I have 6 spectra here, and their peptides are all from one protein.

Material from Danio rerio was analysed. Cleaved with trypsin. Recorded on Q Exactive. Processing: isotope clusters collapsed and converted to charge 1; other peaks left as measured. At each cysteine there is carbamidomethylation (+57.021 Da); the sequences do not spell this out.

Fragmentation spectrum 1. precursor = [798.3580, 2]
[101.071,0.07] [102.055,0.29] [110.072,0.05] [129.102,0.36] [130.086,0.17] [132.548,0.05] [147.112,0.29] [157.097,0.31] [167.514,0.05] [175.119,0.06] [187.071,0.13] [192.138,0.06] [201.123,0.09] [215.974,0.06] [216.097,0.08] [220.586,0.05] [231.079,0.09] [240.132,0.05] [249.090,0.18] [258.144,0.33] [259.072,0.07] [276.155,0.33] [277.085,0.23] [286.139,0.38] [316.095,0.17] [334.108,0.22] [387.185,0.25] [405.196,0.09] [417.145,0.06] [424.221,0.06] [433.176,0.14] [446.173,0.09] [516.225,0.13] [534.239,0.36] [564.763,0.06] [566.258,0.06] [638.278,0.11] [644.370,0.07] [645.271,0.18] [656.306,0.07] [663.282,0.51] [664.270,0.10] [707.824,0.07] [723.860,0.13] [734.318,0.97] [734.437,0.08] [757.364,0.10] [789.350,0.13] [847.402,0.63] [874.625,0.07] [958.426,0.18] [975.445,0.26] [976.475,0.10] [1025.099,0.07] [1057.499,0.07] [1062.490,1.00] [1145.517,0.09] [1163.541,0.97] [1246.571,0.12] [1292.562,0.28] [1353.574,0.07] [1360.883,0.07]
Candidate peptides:
#1 VGEM[+15.9949]TSQLAEEEEK 99%
Peaks accounted for: 147.112 (y1) | 276.155 (y2) | 405.196 (y3) | 534.239 (y4) | 663.282 (y5) | 734.318 (y6) | 847.402 (y7) | 1163.541 (y10) | 157.097 (b2) | 286.139 (b3) | 433.176 (b4) | 130.086 (y1-NH3) | 387.185 (y3-H2O) | 516.225 (y4-H2O) | 645.271 (y5-H2O) | 958.426 (y8-NH3) | 1246.571 (y11-CH4SO) | 1292.562 (y11-H2O) | 129.102 (a2) | 258.144 (a3) | 789.350 (precursor-H2O 2+) | 187.071 (internal GE) | 216.097 (internal SQ) | 231.079 (internal M[+15.9949]T-H2O) | 249.090 (internal M[+15.9949]T) | 259.072 (internal EM[+15.9949]-H2O) | 277.085 (internal EM[+15.9949]) | 316.095 (internal GEM[+15.9949]-H2O) | 334.108 (internal GEM[+15.9949]) | 101.071 (Q immonium) | 102.055 (E immonium)

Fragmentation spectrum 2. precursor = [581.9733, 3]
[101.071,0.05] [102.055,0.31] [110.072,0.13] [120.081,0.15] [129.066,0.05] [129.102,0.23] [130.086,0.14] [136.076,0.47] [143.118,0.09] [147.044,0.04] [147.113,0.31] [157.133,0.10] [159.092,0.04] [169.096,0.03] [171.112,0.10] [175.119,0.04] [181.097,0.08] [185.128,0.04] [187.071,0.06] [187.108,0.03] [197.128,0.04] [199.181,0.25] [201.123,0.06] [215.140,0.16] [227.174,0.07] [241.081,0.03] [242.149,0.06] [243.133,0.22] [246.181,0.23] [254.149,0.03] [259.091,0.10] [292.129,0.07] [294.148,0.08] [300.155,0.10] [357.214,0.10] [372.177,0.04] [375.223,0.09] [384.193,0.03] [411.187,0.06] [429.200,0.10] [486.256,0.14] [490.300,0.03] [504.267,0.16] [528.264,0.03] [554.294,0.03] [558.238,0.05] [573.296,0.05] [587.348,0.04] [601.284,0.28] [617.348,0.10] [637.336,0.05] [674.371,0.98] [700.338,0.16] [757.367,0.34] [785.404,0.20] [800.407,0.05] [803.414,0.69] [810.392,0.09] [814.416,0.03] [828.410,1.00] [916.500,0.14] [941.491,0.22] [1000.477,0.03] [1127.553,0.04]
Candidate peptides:
#1 KLEDDVGALEGLEEVK 99%
Peaks accounted for: 147.113 (y1) | 246.181 (y2) | 375.223 (y3) | 504.267 (y4) | 617.348 (y5) | 674.371 (y6) | 803.414 (y7) | 916.500 (y8) | 486.256 (b4) | 601.284 (b5) | 757.367 (b7) | 828.410 (b8) | 941.491 (b9) | 1127.553 (b11) | 129.102 (y1-H2O) | 130.086 (y1-NH3) | 357.214 (y3-H2O) | 785.404 (y7-H2O) | 810.392 (b8-H2O) | 101.071 (internal GA-CO) | 129.066 (internal GA) | 143.118 (internal GL-CO) | 157.133 (internal AL-CO) | 171.112 (internal GL) | 185.128 (internal AL) | 187.071 (internal EG) | 215.140 (internal LE-CO) | 241.081 (internal EE-H2O) | 242.149 (internal GAL) | 243.133 (internal LE) | 259.091 (internal EE) | 300.155 (internal LEG) | 372.177 (internal LEE) | 429.200 (internal EGLE) | 102.055 (E immonium)

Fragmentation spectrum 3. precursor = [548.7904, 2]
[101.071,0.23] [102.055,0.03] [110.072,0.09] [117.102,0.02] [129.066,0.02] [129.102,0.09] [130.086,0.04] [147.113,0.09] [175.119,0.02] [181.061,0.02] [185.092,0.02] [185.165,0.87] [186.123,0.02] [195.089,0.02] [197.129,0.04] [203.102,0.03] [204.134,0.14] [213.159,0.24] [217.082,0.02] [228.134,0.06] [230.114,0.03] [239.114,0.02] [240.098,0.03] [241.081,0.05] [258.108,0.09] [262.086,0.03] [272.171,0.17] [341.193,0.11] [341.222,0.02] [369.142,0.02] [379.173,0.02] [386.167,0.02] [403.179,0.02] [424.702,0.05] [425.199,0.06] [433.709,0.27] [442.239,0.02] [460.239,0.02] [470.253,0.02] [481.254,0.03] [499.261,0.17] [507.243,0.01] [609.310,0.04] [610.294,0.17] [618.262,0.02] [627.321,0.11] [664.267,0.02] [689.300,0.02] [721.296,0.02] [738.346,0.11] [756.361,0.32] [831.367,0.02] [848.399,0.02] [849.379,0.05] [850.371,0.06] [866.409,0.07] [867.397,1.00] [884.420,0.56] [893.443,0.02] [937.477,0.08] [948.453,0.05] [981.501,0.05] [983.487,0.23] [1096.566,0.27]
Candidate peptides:
#1 LVQEQGTHGK 99%
Peaks accounted for: 147.113 (y1) | 204.134 (y2) | 341.193 (y3) | 442.239 (y4) | 499.261 (y5) | 627.321 (y6) | 756.361 (y7) | 884.420 (y8) | 983.487 (y9) | 213.159 (b2) | 341.222 (b3) | 893.443 (b8) | 129.102 (y1-H2O) | 130.086 (y1-NH3) | 186.123 (y2-H2O) | 481.254 (y5-H2O) | 609.310 (y6-H2O) | 610.294 (y6-NH3) | 738.346 (y7-H2O) | 866.409 (y8-H2O) | 867.397 (y8-NH3) | 433.709 (y8-H2O 2+) | 185.165 (a2) | 1096.566 (precursor) | 195.089 (internal HG) | 228.134 (internal VQ) | 230.114 (internal QE-CO) | 239.114 (internal TH) | 240.098 (internal QE-H2O) | 258.108 (internal QE) | 386.167 (internal QEQ) | 101.071 (Q immonium) | 102.055 (E immonium) | 110.072 (H immonium)

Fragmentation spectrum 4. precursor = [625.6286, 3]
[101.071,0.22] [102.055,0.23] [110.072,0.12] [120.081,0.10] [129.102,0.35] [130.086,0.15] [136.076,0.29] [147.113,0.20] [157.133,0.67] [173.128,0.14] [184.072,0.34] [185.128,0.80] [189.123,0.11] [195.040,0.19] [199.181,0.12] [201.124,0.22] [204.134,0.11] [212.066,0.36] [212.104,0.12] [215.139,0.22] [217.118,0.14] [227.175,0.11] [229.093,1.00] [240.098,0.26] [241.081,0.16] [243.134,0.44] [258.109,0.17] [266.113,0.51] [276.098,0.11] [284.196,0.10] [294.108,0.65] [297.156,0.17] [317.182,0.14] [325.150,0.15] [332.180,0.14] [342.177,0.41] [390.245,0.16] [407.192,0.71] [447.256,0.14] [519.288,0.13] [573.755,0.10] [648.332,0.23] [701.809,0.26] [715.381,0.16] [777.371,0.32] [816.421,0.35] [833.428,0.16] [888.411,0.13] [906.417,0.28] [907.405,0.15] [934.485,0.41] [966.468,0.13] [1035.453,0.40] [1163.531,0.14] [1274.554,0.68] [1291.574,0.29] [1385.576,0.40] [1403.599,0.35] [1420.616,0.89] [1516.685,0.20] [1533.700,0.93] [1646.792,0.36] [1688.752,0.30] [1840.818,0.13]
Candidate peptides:
#1 NNLLEQQEEEEESRK 99%
Peaks accounted for: 147.113 (y1) | 390.245 (y3) | 519.288 (y4) | 648.332 (y5) | 777.371 (y6) | 906.417 (y7) | 1035.453 (y8) | 1291.574 (y10) | 1420.616 (y11) | 1533.700 (y12) | 1646.792 (y13) | 229.093 (b2) | 342.177 (b3) | 129.102 (y1-H2O) | 130.086 (y1-NH3) | 888.411 (y7-H2O) | 573.755 (y9-NH3 2+) | 1274.554 (y10-NH3) | 1403.599 (y11-NH3) | 701.809 (y11-H2O 2+) | 1516.685 (y12-NH3) | 212.066 (b2-NH3) | 325.150 (b3-NH3) | 199.181 (internal LL-CO) | 215.139 (internal LE-CO) | 227.175 (internal LL) | 240.098 (internal EQ-H2O) | 243.134 (internal LE) | 258.109 (internal EQ) | 101.071 (Q immonium) | 102.055 (E immonium)

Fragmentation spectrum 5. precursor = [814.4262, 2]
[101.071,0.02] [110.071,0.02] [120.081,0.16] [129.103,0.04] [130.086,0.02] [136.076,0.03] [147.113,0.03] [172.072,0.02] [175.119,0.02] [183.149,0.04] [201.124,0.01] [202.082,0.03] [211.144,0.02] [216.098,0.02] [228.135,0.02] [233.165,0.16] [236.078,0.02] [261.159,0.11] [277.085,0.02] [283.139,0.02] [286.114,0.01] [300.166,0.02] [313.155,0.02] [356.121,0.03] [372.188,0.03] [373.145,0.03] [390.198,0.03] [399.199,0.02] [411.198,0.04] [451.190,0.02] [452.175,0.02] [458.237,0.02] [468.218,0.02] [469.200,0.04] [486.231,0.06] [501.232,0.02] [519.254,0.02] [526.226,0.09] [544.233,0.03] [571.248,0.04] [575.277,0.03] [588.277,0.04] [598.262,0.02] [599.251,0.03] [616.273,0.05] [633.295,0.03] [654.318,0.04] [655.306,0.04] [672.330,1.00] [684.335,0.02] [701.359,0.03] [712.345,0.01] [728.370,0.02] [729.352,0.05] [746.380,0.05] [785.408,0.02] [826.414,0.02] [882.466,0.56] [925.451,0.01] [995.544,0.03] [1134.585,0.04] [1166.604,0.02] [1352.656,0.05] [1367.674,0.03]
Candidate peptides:
#1 FLSNGNIPIPGQQDK 99%
Peaks accounted for: 147.113 (y1) | 390.198 (y3) | 575.277 (y5) | 672.330 (y6) | 785.408 (y7) | 882.466 (y8) | 995.544 (y9) | 1166.604 (y11) | 1367.674 (y13) | 261.159 (b2) | 519.254 (b5) | 633.295 (b6) | 746.380 (b7) | 129.103 (y1-H2O) | 130.086 (y1-NH3) | 372.188 (y3-H2O) | 501.232 (y4-NH3) | 654.318 (y6-H2O) | 655.306 (y6-NH3) | 616.273 (b6-NH3) | 728.370 (b7-H2O) | 729.352 (b7-NH3) | 826.414 (b8-NH3) | 233.165 (a2) | 172.072 (internal NG) | 183.149 (internal IP-CO) | 201.124 (internal LS) | 202.082 (internal SN) | 211.144 (internal IP) | 228.135 (internal NI) | 283.139 (internal PGQ) | 286.114 (internal NGN) | 373.145 (internal SNGN) | 399.199 (internal NGNI) | 411.198 (internal PGQQ) | 526.226 (internal PGQQD) | 101.071 (Q immonium) | 120.081 (F immonium)

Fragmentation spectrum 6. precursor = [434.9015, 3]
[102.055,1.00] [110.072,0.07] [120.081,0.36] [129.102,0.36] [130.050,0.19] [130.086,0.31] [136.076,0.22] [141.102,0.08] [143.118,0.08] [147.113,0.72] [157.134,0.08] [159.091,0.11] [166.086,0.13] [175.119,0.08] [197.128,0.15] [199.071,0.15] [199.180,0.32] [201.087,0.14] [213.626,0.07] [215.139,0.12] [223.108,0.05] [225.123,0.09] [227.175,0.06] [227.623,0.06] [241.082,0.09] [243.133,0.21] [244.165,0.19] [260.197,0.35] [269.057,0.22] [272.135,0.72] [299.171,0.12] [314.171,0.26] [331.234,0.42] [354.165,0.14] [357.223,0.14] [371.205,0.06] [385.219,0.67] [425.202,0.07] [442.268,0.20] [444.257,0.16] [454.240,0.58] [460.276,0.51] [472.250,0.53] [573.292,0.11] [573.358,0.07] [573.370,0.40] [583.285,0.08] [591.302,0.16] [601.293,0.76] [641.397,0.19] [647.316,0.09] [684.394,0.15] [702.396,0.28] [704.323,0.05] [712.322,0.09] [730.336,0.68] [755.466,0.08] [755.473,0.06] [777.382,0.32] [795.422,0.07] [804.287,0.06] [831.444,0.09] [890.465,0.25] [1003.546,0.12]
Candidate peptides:
#1 RDLSEELEALK 99%
Peaks accounted for: 147.113 (y1) | 260.197 (y2) | 331.234 (y3) | 460.276 (y4) | 573.358 (y5) | 702.396 (y6) | 831.444 (y7) | 272.135 (b2) | 385.219 (b3) | 472.250 (b4) | 601.293 (b5) | 730.336 (b6) | 129.102 (y1-H2O) | 130.086 (y1-NH3) | 442.268 (y4-H2O) | 684.394 (y6-H2O) | 454.240 (b4-H2O) | 227.623 (b4-H2O 2+) | 583.285 (b5-H2O) | 712.322 (b6-H2O) | 357.223 (a3) | 444.257 (a4) | 201.087 (internal EA) | 215.139 (internal EL-CO) | 225.123 (internal EL-H2O) | 243.133 (internal EL) | 314.171 (internal LEA) | 102.055 (E immonium)

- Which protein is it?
  Myosin-10 isoform X1 (myh10, A0A8M3BA62).